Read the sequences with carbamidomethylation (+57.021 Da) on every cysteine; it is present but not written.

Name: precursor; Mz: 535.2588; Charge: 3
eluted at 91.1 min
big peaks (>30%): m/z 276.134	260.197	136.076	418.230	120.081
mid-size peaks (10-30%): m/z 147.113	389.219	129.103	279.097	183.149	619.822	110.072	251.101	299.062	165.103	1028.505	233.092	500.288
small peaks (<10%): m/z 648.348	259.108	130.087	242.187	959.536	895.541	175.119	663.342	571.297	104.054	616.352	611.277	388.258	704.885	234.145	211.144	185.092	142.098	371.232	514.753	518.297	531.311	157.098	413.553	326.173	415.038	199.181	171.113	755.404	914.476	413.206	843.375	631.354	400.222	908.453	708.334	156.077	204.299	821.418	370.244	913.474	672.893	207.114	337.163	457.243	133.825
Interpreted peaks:
* 110.072 = immonium H
* 129.103 = y1-H2O
* 130.087 = y1-NH3
* 136.076 = immonium Y
* 147.113 = y1
* 234.145 = y2
* 251.101 = a2
* 279.097 = b2
* 326.173 = y6-NH3^2
* 400.222 = y4-H2O
* 413.206 = int. DSPI
* 413.553 = y12^3
* 418.230 = y4
* 457.243 = y9^2
* 514.753 = y10^2
* 531.311 = y5
* 571.297 = y11^2
* 619.822 = y12^2
* 663.342 = y13^2
* 755.404 = y7
* 913.474 = y9
* 914.476 = y9 M+1
* 1028.505 = y10
Interpretation: YDSPIN(+0.98)SASHIPSSK
Confidence in the match: almost certain
Close rivals: none found
Monoisotopic mass: 1602.7526 Da; Precursor mass error: +1.2 ppm; Explained intensity: 40%; Bonds covered: 10 of 14; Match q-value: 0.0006; Source protein: Actin-binding LIM protein 1 (ABLIM1, O14639); Protein positions: 638-652; Species: Homo sapiens; Observed mass: 1602.755 Da

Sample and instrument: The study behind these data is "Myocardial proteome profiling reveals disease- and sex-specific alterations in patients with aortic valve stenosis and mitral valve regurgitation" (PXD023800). Origin (species): Homo sapiens. The sample: run type: pooled QC; method: Q Exactive HF-X, label-free data-dependent acquisition, unfractionated. The enzyme used for digestion was trypsin. For these spectra the fragmentation method was HCD.